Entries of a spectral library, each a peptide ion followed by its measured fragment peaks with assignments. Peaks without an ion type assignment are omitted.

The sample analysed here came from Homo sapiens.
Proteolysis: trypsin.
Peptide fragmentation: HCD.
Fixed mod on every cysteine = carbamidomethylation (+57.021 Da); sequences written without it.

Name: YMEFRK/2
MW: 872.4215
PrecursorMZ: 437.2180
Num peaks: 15
129.102 1 y1-18
136.076 79 immonium Y
147.113 2 y1
261.092 1 internal ME
267.116 53 a2
295.111 7 b2
303.216 2 y2
355.685 12 y5^2
433.218 8 internal EFR
450.282 31 y3
561.317 10 y4-18
562.301 5 y4-17
579.325 100 y4
693.341 2 y5-17
710.365 62 y5
Match confidence: high, 99%